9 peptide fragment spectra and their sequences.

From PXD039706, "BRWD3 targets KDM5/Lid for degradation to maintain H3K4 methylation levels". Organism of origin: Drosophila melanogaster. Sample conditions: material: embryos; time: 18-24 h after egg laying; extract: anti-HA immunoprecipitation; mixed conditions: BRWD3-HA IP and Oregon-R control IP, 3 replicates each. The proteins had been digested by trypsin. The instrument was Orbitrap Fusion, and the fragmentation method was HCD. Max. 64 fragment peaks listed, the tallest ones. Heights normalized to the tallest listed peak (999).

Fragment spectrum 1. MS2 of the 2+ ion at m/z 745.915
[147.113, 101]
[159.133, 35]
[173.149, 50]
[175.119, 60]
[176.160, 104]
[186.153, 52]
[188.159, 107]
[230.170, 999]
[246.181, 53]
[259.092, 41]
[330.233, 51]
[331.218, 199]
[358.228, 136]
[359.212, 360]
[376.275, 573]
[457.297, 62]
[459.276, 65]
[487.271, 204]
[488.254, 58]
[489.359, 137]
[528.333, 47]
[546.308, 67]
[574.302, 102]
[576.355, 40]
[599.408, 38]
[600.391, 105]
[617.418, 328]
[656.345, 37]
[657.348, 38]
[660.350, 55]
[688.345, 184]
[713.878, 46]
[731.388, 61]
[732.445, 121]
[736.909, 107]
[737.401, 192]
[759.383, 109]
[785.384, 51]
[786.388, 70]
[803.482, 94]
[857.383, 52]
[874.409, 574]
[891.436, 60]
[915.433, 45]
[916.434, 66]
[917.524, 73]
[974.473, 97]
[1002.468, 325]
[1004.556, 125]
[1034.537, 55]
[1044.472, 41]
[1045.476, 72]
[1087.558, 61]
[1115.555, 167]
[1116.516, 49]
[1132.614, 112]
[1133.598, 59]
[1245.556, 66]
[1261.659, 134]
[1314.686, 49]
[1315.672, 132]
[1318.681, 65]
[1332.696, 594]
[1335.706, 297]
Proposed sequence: [TMT6plex]-EQSNADQIK[TMT6plex] (confidence 0.99)
Chemical formula: C57[13C]8H109N15[15N]2O22; Matched intensity: 65%; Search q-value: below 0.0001; Protein's organism: Drosophila melanogaster; Residues the ladder does not order: none
Explained peaks: tag ion (230.17), b6 (874.41), y1 (376.28), b1 (359.21), y3 (617.42), b7 (1002.47), b2 (487.27), a1 (331.22), prec-NH3 2+ (737.40), b4 (688.35), b8 (1115.56), y2 (489.36), y7 (1004.56), y4 (732.45), y8 (1132.61), b5 (759.38), prec-H2O 2+ (736.91), y3-NH3 (600.39), b3 (574.30), a7 (974.47), y5 (803.48), y6 (917.52), a3 (546.31), a2 (459.28), a5 (731.39), a8 (1087.56), a4 (660.35), b6-NH3 (857.38), y3-H2O (599.41)

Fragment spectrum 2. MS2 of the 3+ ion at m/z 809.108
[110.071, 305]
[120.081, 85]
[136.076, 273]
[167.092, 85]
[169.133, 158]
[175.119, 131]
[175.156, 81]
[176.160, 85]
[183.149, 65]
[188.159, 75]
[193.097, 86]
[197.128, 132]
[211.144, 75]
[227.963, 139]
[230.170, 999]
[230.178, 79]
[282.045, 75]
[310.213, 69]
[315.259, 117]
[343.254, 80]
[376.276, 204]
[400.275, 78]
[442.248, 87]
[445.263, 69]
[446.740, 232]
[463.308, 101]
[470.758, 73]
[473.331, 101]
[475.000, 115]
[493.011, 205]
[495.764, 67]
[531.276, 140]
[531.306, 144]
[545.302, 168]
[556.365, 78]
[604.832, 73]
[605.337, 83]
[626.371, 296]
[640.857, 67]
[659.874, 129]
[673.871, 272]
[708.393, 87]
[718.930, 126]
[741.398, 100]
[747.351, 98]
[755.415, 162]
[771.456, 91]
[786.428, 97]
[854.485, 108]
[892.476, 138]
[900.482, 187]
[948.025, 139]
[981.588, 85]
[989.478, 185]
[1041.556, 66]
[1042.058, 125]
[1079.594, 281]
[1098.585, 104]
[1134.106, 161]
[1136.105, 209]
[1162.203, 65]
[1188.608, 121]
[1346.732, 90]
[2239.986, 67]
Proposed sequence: [TMT6plex]-WDESLEK[TMT6plex]PQLDYSK[TMT6plex] (confidence 0.90)
Chemical formula: C102[13C]12H176N21[15N]3O33; Matched intensity: 42%; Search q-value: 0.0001; Protein's organism: Drosophila melanogaster; Residues the ladder does not order: W1-D2, E3-S4, L5-E6, P8-Q9
Explained peaks: tag ion (230.17), y3 (626.37), y7 (1079.59), imm Y (136.08), b7 2+ (673.87), y1 (376.28), b11 2+ (900.48), b6 (989.48), b2 (531.28), y12 2+ (948.03), y8 2+ (718.93), y5 (854.49), y2 (463.31), y4 (741.40), b4 (747.35), b9 2+ (786.43), b7 (1346.73)

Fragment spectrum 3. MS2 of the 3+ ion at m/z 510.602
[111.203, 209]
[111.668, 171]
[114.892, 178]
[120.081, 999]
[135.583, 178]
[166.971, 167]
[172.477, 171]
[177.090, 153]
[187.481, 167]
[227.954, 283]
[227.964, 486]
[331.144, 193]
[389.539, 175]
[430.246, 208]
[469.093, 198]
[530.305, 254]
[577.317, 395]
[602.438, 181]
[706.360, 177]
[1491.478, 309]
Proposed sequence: [TMT6plex]-EAFEFFINQR (confidence 0.90)
Chemical formula: C69[13C]4H105N16[15N]O19; Matched intensity: 39%; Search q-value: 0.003; Protein's organism: Drosophila melanogaster; Residues the ladder does not order: E1-A2, I7-R10
Explained peaks: imm F (120.08), b3 (577.32), y4 (530.31), b2 (430.25), b4 (706.36)

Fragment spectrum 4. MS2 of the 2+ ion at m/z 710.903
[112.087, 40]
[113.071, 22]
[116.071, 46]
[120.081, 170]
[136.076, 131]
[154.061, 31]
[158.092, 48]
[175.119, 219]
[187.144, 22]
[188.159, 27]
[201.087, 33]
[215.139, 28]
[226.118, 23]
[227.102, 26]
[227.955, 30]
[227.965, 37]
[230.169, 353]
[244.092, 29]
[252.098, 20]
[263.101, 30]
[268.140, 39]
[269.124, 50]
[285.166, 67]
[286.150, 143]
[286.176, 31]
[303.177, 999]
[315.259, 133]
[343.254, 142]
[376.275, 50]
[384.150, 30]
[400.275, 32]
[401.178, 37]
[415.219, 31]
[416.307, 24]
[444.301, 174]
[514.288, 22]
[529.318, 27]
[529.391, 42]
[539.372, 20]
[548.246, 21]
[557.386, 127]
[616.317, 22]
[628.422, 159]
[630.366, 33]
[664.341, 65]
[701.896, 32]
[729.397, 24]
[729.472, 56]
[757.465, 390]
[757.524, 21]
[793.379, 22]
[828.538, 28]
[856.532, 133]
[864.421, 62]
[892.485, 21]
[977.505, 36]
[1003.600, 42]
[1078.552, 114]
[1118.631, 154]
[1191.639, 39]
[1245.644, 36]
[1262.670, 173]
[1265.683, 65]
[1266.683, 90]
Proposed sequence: [TMT6plex]-LTLAEVFDQR (confidence 0.99)
Chemical formula: C61[13C]4H106N15[15N]O19; Matched intensity: 78%; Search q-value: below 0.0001; Protein's organism: Drosophila melanogaster; Residues the ladder does not order: none
Explained peaks: y2 (303.18), b5 (757.47), tag ion (230.17), y1 (175.12), b2 (444.30), imm F (120.08), b4 (628.42), b8 (1118.63), y2-NH3 (286.15), b1 (343.25), b6 (856.53), a1 (315.26), b3 (557.39), y9 (1078.55), y2-H2O (285.17), y5 (664.34), y7 (864.42), a5 (729.47), y1-NH3 (158.09), a3 (529.39), b7 (1003.60), imm R-NH3 (112.09), y3-NH3 (401.18), y8 (977.51), internal-AE (201.09), prec-H2O 2+ (701.90), internal-TLAE (415.22), internal-TLA (286.18), internal-FD (263.10), internal-DQ (244.09), a6 (828.54), internal-TL (215.14), a2 (416.31), y6 (793.38), internal-TL-CO (187.14), y4-NH3 (548.25), b3-H2O (539.37)

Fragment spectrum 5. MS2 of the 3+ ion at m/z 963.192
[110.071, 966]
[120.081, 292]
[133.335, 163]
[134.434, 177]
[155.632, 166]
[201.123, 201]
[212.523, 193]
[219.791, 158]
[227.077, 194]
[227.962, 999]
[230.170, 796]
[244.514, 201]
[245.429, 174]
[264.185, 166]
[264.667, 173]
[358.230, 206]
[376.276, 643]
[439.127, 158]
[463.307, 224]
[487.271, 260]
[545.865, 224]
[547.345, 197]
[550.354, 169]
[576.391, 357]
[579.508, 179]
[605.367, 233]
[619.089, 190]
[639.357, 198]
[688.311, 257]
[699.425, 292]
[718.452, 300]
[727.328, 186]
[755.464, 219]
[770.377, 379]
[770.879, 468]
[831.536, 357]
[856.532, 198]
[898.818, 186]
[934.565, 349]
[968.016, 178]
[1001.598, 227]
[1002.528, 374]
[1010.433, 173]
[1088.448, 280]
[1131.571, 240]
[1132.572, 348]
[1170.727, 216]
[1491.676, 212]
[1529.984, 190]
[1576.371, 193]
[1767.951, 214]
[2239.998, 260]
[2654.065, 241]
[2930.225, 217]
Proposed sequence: [TMT6plex]-EQIVSTDEVGHDLTTVNLMLSK[TMT6plex] (confidence 0.90)
Chemical formula: C119[13C]8H213N29[15N]2O42S; Matched intensity: 36%; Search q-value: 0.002; Protein's organism: Drosophila melanogaster; Residues the ladder does not order: E1-Q2, I3-V4, S5-D7, V9-D12, L13-V16, N17-M19
Explained peaks: imm H (110.07), tag ion (230.17), y1 (376.28), b12 2+ 13C (770.88), b12 2+ (770.38), b7 (1002.53), y3 (576.39), y6 (934.57), b4 (699.43), b2 (487.27), b8 (1131.57), y2 (463.31)

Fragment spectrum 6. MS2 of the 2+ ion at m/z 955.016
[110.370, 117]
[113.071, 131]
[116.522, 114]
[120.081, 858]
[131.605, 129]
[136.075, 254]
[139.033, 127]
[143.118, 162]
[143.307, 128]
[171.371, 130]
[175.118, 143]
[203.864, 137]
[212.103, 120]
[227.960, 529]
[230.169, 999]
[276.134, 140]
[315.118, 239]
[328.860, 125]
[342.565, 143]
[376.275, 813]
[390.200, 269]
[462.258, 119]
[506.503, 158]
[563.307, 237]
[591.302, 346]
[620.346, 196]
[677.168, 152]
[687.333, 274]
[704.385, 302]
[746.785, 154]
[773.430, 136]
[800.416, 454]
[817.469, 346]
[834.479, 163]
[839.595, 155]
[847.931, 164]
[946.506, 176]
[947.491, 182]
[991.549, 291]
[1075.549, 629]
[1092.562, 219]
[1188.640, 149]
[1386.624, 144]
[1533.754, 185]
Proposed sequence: [TMT6plex]-TMELIEELTEDK[TMT6plex] (confidence 0.99)
Chemical formula: C77[13C]8H143N15[15N]2O29S; Matched intensity: 44%; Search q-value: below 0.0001; Protein's organism: Drosophila melanogaster; Residues the ladder does not order: T1-M2, E10-D11
Explained peaks: tag ion (230.17), y1 (376.28), b7 (1075.55), b5 (817.47), b3 (591.30), b4 (704.39), a3 (563.31), y7 (1092.56), y3 (620.35), b11 (1533.75), b6 (946.51), y5 (834.48), b8 (1188.64), b2 (462.26)

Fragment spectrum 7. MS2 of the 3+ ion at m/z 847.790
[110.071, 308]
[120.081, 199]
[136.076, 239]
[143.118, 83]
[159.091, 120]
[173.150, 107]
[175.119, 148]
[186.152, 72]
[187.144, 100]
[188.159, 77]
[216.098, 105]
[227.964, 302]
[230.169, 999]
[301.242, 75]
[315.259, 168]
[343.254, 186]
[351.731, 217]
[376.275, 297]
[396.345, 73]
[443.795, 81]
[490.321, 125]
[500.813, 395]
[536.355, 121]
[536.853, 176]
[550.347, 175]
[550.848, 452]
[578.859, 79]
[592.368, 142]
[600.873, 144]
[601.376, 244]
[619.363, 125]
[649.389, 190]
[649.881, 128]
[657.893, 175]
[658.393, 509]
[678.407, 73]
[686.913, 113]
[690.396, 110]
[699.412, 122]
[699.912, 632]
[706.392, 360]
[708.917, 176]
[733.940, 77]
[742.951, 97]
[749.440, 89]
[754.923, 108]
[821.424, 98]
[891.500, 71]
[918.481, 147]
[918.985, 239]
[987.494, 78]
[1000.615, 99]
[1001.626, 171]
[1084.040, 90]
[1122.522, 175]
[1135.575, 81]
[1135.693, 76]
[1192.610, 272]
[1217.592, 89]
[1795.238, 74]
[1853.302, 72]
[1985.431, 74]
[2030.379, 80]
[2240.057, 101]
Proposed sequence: [TMT6plex]-LFEGGWDEISK[TMT6plex]DSNEK[TMT6plex] (confidence 0.90)
Chemical formula: C105[13C]12H180N23[15N]3O36; Matched intensity: 27%; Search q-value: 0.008; Residues the ladder does not order: G4-K11, S13-E15
Explained peaks: tag ion (230.17), y4 (706.39), y1 (376.28), b12 2+ 13C (918.99), imm F (120.08), b1 (343.25), a1 (315.26), b12 2+ (918.48), b3 (619.36), b2 (490.32), imm W (159.09), y5 (821.42)

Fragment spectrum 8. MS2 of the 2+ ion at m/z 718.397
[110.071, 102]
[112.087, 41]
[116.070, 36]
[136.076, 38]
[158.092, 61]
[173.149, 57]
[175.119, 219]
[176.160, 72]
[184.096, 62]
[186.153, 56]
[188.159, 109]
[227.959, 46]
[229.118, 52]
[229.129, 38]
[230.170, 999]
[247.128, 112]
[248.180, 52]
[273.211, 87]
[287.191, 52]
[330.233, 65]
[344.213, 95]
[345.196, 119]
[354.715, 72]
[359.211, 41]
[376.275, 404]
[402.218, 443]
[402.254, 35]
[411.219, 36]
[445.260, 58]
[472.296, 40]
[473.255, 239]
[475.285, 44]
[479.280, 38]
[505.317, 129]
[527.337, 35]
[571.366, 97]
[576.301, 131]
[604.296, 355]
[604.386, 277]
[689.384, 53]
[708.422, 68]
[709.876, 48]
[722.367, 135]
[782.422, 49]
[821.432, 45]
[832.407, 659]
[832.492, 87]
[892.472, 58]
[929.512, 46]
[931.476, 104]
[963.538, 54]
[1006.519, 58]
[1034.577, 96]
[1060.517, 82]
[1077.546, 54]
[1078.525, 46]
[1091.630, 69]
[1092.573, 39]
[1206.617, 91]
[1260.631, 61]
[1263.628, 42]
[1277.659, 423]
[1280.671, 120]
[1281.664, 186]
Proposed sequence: [TMT6plex]-NYTNVANALAR (confidence 0.90)
Chemical formula: C59[13C]4H103N18[15N]O19; Matched intensity: 27%; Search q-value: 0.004; Protein's organism: Drosophila melanogaster; Residues the ladder does not order: T3-N4, L9-A10
Explained peaks: tag ion (230.17), y1 (175.12), b4 (722.37), b1 (344.21), b8-NH3 (1060.52), y1-NH3 (158.09), b7 (1006.52), b6 (892.47), b8 (1077.55), prec-NH3 2+ (709.88), y9 (929.51), b5 (821.43), imm R-NH3 (112.09), y10 (1092.57), a2 (479.28), y2-NH3 (229.13), imm Y (136.08)
Likely interfering peptide: [TMT6plex]-GDAMIDVEK[TMT6plex], 2+, precursor 718.40. Ions: y1 (376.28), b2 (402.22), b3 (473.26), y2 (505.32), b4 (604.30), y3 (604.39), b6 (832.41), y5 (832.49), b7 (931.48), y6 (963.54), y7 (1034.58)

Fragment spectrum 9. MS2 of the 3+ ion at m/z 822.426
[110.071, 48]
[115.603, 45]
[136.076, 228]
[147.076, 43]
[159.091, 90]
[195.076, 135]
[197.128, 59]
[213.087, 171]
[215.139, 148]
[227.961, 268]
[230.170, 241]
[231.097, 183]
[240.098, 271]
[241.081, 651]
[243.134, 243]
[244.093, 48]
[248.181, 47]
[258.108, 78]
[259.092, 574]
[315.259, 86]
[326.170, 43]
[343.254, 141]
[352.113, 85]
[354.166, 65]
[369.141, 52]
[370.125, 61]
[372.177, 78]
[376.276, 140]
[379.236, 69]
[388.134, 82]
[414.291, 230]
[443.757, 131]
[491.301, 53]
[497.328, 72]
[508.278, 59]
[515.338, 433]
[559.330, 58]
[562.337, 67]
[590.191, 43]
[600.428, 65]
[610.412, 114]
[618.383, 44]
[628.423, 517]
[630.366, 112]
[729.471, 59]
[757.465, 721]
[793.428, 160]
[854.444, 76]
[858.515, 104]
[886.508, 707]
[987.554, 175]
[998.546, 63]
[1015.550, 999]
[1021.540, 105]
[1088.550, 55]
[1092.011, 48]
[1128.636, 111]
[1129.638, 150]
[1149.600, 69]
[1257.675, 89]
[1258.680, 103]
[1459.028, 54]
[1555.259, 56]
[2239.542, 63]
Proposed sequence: [TMT6plex]-ITDAYLDQYLWYEADK[TMT6plex] (confidence 0.90)
Chemical formula: C110[13C]8H171N21[15N]2O34; Matched intensity: 16%; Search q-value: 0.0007; Protein's organism: Drosophila melanogaster; Residues the ladder does not order: T2-D3, L6-D7, Y9-W11, Y12-E13
Explained peaks: tag ion (230.17), imm Y (136.08), b5 (793.43), b1 (343.25), y1 (376.28), b4 (630.37), b7 (1021.54), imm W (159.09), a1 (315.26), y5 (854.44), b8 (1149.60), y3 (562.34), b3 (559.33), y2 (491.30)